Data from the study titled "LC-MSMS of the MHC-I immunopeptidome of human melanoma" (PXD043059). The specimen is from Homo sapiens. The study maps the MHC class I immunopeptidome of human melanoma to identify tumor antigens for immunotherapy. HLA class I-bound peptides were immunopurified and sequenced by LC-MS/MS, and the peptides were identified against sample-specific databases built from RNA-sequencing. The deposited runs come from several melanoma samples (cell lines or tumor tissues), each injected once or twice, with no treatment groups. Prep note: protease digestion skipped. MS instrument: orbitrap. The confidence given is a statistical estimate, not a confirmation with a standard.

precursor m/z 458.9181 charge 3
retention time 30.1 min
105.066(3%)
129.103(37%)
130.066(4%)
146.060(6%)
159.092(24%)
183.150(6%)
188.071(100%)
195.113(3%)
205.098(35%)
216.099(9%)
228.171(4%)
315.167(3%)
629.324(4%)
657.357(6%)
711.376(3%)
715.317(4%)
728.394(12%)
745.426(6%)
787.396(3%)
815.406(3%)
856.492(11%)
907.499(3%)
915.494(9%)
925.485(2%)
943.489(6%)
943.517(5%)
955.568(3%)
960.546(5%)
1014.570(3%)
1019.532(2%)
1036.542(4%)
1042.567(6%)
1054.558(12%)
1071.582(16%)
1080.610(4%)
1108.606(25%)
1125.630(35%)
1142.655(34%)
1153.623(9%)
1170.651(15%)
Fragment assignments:
m/z 159.092: W immonium
m/z 205.098: y1
m/z 228.171: b2
m/z 315.167: internal KGE
m/z 657.357: b6
m/z 711.376: b7-NH3
m/z 728.394: b7
m/z 815.406: y7-H2O
m/z 856.492: b8
m/z 943.517: b9
m/z 1054.558: b10-NH3
m/z 1071.582: b10
m/z 1142.655: a11
m/z 1153.623: b11-NH3
m/z 1170.651: b11
ID: KVKGEDAKSQVW (prob. 0.99)
Modified residues: none; Monoisotopic mass: 1373.7303 Da; Precursor error: +1.6 ppm; Residues whose order the peaks leave open: K1-V2, K3-D6